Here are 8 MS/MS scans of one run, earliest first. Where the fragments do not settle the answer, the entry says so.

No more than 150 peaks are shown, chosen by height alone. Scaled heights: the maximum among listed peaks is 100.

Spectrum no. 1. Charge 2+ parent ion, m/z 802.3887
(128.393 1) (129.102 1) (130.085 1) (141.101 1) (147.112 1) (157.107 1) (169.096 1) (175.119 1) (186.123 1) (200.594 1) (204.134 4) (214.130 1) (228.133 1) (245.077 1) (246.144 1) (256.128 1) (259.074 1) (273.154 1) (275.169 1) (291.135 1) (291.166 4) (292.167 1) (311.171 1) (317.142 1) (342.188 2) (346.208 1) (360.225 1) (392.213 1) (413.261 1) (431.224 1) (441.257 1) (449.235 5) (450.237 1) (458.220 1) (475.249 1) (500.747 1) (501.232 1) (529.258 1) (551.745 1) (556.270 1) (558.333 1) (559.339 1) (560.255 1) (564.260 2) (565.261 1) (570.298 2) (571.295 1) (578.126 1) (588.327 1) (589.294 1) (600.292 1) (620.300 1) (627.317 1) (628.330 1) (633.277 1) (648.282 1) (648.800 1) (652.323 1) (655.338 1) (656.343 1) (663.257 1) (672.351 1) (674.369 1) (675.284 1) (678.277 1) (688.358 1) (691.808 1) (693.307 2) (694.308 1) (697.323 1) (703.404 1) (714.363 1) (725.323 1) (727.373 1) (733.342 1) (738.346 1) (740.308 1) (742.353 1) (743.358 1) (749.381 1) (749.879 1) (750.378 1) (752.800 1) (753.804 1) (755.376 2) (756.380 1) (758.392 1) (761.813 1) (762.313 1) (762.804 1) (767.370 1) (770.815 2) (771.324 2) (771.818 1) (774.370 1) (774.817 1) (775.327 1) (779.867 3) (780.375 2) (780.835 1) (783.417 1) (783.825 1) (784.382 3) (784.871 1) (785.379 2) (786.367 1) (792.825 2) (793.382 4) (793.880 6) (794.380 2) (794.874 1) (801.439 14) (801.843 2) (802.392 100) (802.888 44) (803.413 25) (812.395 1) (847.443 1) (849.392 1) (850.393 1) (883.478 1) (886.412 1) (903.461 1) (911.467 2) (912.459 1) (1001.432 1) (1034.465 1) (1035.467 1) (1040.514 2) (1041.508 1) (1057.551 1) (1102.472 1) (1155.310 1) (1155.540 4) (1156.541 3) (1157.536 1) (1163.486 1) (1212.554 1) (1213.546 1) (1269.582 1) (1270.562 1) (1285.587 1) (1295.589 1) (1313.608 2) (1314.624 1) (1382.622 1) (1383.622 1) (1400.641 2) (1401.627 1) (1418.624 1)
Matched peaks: no assignments
Top hit: no reliable match

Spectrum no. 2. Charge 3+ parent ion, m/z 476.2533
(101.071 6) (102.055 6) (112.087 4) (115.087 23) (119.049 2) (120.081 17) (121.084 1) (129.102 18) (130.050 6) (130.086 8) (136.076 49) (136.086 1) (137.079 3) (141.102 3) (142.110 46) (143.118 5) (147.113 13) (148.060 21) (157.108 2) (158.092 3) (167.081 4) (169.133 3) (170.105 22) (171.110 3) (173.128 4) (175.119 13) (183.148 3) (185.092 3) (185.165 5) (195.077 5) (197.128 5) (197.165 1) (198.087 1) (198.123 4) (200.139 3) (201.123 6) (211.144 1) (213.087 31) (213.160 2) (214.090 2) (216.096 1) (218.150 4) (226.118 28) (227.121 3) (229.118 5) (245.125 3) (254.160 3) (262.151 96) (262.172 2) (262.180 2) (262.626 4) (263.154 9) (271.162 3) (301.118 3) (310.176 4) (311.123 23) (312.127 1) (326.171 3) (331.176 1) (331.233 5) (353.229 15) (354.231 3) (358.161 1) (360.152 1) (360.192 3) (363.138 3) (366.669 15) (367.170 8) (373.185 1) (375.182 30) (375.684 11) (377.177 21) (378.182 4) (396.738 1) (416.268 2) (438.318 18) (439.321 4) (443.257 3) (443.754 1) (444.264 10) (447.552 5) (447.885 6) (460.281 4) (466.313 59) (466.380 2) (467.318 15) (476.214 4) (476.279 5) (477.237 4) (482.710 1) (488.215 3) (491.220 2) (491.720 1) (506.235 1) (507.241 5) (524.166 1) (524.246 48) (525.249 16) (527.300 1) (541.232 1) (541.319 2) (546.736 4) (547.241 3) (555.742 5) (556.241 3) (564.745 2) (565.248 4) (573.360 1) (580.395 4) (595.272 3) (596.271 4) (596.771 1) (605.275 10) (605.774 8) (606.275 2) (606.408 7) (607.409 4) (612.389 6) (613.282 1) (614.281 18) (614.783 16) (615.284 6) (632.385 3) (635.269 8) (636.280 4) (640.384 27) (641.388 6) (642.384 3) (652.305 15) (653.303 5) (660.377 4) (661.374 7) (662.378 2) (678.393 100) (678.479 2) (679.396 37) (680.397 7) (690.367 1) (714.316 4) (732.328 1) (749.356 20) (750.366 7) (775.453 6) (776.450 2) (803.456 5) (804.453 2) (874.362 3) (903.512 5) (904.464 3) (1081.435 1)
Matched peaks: immonium Q 101.071 | immonium R-NH3 112.087 | immonium F 120.081 | immonium F+i 121.084 | y1-H2O 157.108 | y1-NH3 158.092 | internal PV-CO 169.133 | y1 175.119 | internal LP-CO 183.148 | internal PD-CO 185.092 | internal VL-CO 185.165 | internal PV 197.128 | internal PQ-CO 198.123 | internal LP 211.144 | internal PD 213.087 | internal VL 213.160 | internal PD+i 214.090 | internal PQ 226.118 | internal PQ+i 227.121 | y2-NH3 245.125 | b2 254.160 | y2 262.151 | y4^2 262.626 | internal LPD 326.171 | b3 353.229 | b3+i 354.231 | y3-NH3 360.152 | y6-NH3^2 366.669 | y6-NH3^2+i 367.170 | internal PQF 373.185 | y6^2 375.182 | y6^2+i 375.684 | y3 377.177 | y3+i 378.182 | a4 438.318 | a4+i 439.321 | b4 466.313 | b4+i 467.318 | internal DPQF 488.215 | y4-H2O 506.235 | y4 524.246 | y4+i 525.249 | y5 652.305 | y5+i 653.303 | b6-H2O 660.377 | b6 678.393 | b6+i 679.396 | b6+2i 680.397 | y6-NH3 732.328 | y6 749.356 | y6+i 750.366 | b7 775.453 | b7+i 776.450 | b8 903.512
Top hit: RPVLPDPQFN(deam)SR (0.99)
Intensity explained: 56%

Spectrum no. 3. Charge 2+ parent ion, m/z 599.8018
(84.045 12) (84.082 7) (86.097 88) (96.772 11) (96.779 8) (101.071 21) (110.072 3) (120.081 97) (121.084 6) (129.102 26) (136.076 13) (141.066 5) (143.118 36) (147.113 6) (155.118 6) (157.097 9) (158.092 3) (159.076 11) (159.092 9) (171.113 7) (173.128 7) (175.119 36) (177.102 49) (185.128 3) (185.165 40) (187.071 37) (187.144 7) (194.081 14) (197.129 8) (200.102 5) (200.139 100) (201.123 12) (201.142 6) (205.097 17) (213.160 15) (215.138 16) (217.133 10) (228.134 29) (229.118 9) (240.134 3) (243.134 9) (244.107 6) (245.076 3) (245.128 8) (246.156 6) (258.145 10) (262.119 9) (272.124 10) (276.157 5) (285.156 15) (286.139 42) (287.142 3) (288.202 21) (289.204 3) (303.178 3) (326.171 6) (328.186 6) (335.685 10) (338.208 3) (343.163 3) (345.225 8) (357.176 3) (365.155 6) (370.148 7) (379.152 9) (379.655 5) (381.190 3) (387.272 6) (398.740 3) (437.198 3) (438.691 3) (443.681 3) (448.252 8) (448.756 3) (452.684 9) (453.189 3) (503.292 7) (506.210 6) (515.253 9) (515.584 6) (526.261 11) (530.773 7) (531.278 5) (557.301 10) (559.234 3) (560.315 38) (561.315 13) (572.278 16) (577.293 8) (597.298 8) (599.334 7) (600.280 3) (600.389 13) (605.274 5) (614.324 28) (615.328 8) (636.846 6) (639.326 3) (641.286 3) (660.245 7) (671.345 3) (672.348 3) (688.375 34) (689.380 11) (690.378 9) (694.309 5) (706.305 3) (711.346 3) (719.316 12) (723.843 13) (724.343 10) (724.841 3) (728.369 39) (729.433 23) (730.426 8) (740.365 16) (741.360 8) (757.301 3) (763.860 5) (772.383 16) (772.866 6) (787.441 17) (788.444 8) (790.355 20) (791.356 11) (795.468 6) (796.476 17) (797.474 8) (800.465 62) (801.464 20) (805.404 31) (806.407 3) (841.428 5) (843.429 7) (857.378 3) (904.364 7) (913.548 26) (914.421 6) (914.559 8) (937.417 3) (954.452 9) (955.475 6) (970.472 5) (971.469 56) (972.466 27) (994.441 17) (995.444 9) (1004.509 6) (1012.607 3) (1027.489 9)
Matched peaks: immonium L/I 86.097 | immonium Y 136.076 | a2 143.118 | y1-NH3 158.092 | b2 171.113 | y1 175.119 | a3 258.145 | b3 286.139 | b3+i 287.142 | b4 357.176 | y5 639.326 | y6 740.365 | y7 841.428 | y9 1027.489
Top hit: GLDATTYVAMR selected as M+1 (0.45); or another sequence or form (0.55)

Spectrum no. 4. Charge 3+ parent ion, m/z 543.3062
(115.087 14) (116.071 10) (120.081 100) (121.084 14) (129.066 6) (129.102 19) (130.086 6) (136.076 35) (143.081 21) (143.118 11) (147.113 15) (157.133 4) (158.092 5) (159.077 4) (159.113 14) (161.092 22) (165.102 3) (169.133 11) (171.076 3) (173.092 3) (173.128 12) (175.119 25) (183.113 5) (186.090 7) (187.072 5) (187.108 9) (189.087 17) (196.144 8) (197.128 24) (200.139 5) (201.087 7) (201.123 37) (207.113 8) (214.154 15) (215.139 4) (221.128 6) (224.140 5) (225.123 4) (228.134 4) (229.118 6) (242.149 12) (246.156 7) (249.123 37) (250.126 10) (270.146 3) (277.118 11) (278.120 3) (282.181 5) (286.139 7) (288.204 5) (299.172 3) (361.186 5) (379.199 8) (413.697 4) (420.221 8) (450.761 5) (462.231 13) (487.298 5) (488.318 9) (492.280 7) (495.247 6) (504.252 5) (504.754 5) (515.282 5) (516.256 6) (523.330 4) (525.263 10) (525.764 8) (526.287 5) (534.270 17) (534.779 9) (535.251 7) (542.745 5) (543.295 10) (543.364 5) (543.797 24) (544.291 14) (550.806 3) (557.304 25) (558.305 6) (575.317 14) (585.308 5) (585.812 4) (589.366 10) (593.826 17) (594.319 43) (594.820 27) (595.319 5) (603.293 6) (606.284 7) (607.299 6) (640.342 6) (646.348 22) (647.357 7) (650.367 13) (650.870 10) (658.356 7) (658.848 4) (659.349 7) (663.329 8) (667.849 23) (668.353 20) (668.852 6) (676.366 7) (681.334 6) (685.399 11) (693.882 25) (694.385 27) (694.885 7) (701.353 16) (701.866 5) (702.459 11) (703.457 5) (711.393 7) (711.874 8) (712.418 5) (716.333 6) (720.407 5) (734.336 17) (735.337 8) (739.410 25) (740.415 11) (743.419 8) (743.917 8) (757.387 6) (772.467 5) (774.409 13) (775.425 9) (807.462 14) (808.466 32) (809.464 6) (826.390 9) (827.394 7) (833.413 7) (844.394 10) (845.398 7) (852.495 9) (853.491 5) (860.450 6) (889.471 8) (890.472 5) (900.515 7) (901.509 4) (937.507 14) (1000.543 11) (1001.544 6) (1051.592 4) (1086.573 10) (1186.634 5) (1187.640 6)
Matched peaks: a2 115.087 | b2 143.081 | y1-NH3 158.092 | y1 175.119 | a3 214.154 | b3-H2O 224.140 | b3 242.149 | y5 557.304 | y5+i 558.305 | y11-NH3^2 585.308 | y11-NH3^2+i 585.812 | y11^2 593.826 | y12^2 650.367 | y12^2+i 650.870 | y6 685.399 | y13^2 693.882 | y13^2+i 694.385 | y13^2+2i 694.885 | y14^2 743.419 | y14^2+i 743.917 | y9 1000.543 | y9+i 1001.544 | y11 1186.634 | y11+i 1187.640
Top hit: AAVSLSVS(fo)TVKPLGDR (0.55); or AAVSLSVST(fo)VKPLGDR (0.30); or another sequence or form (0.15)
The fragments leave the site open.

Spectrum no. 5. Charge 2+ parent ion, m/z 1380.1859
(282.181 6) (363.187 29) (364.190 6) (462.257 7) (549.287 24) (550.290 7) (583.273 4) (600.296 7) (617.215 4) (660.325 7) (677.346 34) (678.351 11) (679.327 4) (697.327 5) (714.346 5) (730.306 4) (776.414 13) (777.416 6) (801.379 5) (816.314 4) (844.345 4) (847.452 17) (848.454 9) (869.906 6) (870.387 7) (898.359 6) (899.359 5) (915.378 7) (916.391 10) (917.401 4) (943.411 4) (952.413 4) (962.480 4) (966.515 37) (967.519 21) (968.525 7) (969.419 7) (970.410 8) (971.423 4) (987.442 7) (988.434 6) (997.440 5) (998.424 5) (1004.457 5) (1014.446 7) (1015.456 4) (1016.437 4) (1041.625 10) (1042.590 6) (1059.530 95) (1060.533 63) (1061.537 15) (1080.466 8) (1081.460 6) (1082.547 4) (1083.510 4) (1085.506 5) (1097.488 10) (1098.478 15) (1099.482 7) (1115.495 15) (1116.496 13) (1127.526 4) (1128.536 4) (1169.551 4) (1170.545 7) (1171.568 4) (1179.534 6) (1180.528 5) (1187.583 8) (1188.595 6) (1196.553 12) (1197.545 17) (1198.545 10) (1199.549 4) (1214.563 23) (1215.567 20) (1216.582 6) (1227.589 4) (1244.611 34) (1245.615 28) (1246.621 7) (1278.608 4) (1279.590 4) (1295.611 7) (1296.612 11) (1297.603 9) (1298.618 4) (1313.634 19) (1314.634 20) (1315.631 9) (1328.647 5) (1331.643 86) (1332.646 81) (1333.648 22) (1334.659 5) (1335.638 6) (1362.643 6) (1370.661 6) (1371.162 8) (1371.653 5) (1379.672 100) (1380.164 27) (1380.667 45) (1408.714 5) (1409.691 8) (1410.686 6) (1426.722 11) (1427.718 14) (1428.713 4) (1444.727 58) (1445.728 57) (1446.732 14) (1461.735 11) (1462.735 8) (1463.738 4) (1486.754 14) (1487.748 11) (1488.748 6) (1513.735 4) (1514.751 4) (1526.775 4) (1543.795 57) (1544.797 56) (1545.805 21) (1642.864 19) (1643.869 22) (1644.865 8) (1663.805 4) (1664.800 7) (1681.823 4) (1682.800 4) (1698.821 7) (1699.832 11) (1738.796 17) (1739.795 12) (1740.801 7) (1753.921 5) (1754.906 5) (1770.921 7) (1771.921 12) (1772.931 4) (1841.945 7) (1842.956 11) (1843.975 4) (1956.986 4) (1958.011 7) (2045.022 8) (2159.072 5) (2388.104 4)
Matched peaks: b3-H2O 282.181 | y3 363.187 | y3+i 364.190 | y4 462.257 | y5 549.287 | y5+i 550.290 | b6-NH3 583.273 | b6 600.296 | y6-NH3 660.325 | y6 677.346 | y6+i 678.351 | b7 714.346 | y7 776.414 | y7+i 777.416 | b8 801.379 | y8 847.452 | y8+i 848.454 | y9 962.480 | b10-H2O 969.419 | b10-NH3 970.410 | b10 987.442 | y10 1059.530 | y10+i 1060.533 | y10+2i 1061.537 | b11-H2O 1097.488 | b11-NH3 1098.478 | b11-NH3+i 1099.482 | b11 1115.495 | b11+i 1116.496 | y11 1187.583 | y11+i 1188.595 | b12-H2O 1196.553 | b12-NH3 1197.545 | b12-NH3+i 1198.545 | b12-NH3+2i 1199.549 | b12 1214.563 | b12+i 1215.567 | y12-NH3 1227.589 | y12 1244.611 | y12+i 1245.615 | y12+2i 1246.621 | b13-H2O 1295.611 | b13-NH3 1296.612 | b13 1313.634 | b13+i 1314.634 | b13+2i 1315.631 | y13 1331.643 | y13+i 1332.646 | y13+2i 1333.648 | y13+3i 1334.659 | prec-NH3^2 1370.661 | prec-NH3^2+i 1371.162 | prec-NH3^2+2i 1371.653 | b14-H2O 1408.714 | b14-NH3 1409.691 | b14-NH3+i 1410.686 | b14 1426.722 | b14+i 1427.718 | b14+2i 1428.713 | y14 1444.727 | y14+i 1445.728 | y14+2i 1446.732 | b15 1513.735 | b15+i 1514.751 | y15-NH3 1526.775 | y15 1543.795 | y15+i 1544.797 | y15+2i 1545.805 | y16 1642.864 | y16+i 1643.869 | y16+2i 1644.865 | b17 1698.821 | b17+i 1699.832 | y17 1770.921 | y17+i 1771.921 | y17+2i 1772.931 | y18 1841.945 | y18+i 1842.956 | y18+2i 1843.975 | y19 1956.986
Top hit: VSIANDNSDAQVVISGQPDAVQSVSEK selected as M+2 (0.99)
Intensity explained: 69%

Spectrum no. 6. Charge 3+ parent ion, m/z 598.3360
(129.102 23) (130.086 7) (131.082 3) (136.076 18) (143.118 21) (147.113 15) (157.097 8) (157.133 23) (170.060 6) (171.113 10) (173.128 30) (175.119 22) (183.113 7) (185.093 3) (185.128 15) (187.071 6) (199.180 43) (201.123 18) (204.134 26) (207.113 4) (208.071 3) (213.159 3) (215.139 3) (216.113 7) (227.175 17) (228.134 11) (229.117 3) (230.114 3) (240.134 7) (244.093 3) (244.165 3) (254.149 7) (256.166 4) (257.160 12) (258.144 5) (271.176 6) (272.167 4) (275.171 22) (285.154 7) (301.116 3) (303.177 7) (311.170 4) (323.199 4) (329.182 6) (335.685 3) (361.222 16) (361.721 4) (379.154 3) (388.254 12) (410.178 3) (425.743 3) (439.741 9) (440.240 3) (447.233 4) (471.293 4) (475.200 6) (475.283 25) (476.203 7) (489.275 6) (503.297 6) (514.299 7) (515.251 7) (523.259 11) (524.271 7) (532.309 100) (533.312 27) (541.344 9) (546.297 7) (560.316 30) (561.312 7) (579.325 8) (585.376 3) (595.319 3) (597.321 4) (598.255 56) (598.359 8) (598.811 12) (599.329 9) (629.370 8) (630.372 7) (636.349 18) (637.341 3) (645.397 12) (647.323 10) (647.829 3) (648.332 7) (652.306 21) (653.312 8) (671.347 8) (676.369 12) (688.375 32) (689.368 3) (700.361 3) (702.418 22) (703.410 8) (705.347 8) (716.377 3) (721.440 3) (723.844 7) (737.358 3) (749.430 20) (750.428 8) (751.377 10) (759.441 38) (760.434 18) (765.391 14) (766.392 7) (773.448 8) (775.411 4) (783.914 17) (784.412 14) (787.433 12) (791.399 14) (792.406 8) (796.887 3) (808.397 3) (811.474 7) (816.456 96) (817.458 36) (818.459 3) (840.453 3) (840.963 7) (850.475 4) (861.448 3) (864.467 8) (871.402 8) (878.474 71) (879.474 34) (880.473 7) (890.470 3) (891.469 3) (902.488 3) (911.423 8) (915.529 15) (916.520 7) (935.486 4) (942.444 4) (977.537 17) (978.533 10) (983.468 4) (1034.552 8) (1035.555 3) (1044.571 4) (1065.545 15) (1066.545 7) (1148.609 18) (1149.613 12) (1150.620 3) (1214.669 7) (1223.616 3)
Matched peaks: y1-H2O 129.102 | y1-NH3 130.086 | internal GI-CO 143.118 | y1 147.113 | internal VG 157.097 | internal LA-CO 157.133 | internal GI 171.113 | internal SL-CO 173.128 | internal SL-H2O 183.113 | internal LA 185.128 | a2 199.180 | internal SL 201.123 | y2 204.134 | b2 227.175 | internal LN 228.134 | internal EV 229.117 | y3-H2O 257.160 | y3-NH3 258.144 | y3 275.171 | internal GGGL 285.154 | internal LNT-H2O 311.170 | y7^2 323.199 | internal LNT 329.182 | y4 388.254 | internal NTHG 410.178 | b8^2 439.741 | b8^2+i 440.240 | y5 475.283 | b9^2 489.275 | y6-H2O 514.299 | y6 532.309 | y6+i 533.312 | b11^2 546.297 | b5-H2O 561.312 | b5 579.325 | b6 636.349 | y7 645.397 | y15^2 676.369 | y8 702.418 | a7 721.440 | b7 749.430 | b7+i 750.428 | y9 759.441 | y17-NH3^2 775.411 | y17^2 783.914 | y17^2+i 784.412 | y10 816.456 | y10+i 817.458 | y10+2i 818.459 | y18^2 840.453 | a8 850.475 | b8-NH3 861.448 | b8 878.474 | b8+i 879.474 | b8+2i 880.473 | y11 915.529 | b9 977.537 | b9+i 978.533 | b10 1034.552 | b10+i 1035.555 | y12 1044.571 | b12 1148.609 | b12+i 1149.613 | b12+2i 1150.620 | y14 1214.669
Top hit: LLNTHGIEVGGGLGSLAGK (0.99)
Intensity explained: 62%

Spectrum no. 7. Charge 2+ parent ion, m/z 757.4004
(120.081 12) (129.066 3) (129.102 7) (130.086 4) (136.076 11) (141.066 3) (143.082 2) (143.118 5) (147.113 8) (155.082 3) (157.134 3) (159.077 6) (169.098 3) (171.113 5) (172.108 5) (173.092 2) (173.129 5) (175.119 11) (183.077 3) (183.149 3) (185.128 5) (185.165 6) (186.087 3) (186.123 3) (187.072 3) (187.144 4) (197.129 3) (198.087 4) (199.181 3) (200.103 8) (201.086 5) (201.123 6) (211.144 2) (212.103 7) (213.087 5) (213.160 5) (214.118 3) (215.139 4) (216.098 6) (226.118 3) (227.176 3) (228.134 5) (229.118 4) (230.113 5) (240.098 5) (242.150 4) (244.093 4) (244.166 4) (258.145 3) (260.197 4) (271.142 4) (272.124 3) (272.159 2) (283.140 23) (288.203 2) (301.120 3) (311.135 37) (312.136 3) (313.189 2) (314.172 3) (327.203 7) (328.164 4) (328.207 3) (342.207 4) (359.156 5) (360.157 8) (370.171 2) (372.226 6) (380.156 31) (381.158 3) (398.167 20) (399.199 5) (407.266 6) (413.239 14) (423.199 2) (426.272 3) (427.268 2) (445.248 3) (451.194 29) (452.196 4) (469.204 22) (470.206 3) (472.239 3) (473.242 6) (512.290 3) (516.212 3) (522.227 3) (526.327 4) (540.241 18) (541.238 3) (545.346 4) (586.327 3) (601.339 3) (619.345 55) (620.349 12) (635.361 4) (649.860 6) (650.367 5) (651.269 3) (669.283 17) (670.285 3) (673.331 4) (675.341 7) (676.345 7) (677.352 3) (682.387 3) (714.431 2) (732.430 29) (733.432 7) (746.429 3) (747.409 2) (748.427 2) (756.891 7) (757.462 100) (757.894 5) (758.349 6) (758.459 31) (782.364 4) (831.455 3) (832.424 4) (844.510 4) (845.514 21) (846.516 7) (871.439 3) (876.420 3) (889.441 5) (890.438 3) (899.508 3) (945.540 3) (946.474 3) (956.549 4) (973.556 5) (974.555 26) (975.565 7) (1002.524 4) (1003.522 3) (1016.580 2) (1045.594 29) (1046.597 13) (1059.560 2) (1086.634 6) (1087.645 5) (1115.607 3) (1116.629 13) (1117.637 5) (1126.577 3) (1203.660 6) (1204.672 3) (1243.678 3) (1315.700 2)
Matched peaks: b1 129.066 | y1-H2O 129.102 | y1-NH3 130.086 | y1 147.113 | a2 172.108 | b2 200.103 | y2 244.166 | b3 271.142 | b4 328.164 | y3 372.226 | b5 399.199 | b6 512.290 | y8-H2O 871.439 | y8 889.441 | y8+i 890.438 | y9 1002.524 | y9+i 1003.522 | y10 1115.607 | y12 1243.678
Top hit: (cam)-AAAGALITNTNSQPK (0.35); or another sequence or form (0.65)

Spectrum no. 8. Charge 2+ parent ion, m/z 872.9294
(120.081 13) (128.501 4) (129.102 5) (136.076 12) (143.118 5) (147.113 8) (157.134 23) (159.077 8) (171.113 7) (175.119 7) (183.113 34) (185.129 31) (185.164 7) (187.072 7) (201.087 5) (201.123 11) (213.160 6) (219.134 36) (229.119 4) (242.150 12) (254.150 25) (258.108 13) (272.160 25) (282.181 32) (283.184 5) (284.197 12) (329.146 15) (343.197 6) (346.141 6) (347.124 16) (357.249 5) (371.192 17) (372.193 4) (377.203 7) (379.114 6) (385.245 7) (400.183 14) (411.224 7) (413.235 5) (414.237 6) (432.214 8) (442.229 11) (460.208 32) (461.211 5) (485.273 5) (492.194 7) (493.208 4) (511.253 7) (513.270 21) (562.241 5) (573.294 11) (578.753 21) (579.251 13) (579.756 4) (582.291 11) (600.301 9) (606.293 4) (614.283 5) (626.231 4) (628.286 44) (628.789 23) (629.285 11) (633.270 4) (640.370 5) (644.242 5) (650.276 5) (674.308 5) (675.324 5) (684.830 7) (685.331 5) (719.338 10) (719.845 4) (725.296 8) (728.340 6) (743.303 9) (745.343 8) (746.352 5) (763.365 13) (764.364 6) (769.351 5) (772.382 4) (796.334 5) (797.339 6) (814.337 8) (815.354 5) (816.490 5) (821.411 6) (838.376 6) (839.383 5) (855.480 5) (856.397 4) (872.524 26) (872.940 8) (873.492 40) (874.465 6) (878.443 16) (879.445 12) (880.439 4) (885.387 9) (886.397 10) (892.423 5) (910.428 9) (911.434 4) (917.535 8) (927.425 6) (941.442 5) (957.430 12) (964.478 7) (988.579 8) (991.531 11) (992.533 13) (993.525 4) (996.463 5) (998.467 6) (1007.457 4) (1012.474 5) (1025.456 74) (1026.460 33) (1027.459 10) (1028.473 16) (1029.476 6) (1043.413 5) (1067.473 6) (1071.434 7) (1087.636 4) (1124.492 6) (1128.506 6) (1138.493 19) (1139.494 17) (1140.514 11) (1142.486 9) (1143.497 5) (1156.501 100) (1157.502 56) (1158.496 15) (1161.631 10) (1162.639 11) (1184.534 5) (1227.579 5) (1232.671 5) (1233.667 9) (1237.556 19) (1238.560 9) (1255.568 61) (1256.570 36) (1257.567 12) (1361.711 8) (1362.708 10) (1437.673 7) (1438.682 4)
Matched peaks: immonium F 120.081 | immonium Y 136.076 | a2 157.134 | internal AS 159.077 | b2 185.129 | internal VI-CO 185.164 | internal GE 187.072 | internal EA 201.087 | y2-H2O 201.123 | internal VI 213.160 | y2 219.134 | b3 242.150 | internal AGE 258.108 | y3-H2O 272.160 | internal AGEA 329.146 | a4 343.197 | internal DMV 346.141 | b4 371.192 | b4+i 372.193 | y4 377.203 | internal ISAI 385.245 | a5 414.237 | b5 442.229 | a6 485.273 | internal FDMV 493.208 | b6 513.270 | b7-H2O 582.291 | b7 600.301 | b8-H2O 745.343 | b8-H2O+i 746.352 | b8 763.365 | b8+i 764.364 | b9-H2O 892.423 | b9 910.428 | b9+i 911.434 | y9-H2O 964.478 | b10-H2O 1007.457 | b10 1025.456 | b10+i 1026.460 | b10+2i 1027.459 | a11 1128.506 | b11-H2O 1138.493 | b11-H2O+i 1139.494 | b11 1156.501 | b11+i 1157.502 | b11+2i 1158.496 | a12 1227.579 | b12-H2O 1237.556 | b12-H2O+i 1238.560 | b12 1255.568 | b12+i 1256.570 | b12+2i 1257.567 | b14-H2O 1437.673 | b14-H2O+i 1438.682
Top hit: IAGEAASYFDMVISAIS (0.99)
Intensity explained: 50%

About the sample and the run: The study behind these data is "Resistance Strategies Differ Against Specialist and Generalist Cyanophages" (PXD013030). Experimental condition: organism: Synechococcus; treatment: cyanophage infection. For digestion, trypsin was used. Instrument: Q Exactive; fragmentation: HCD.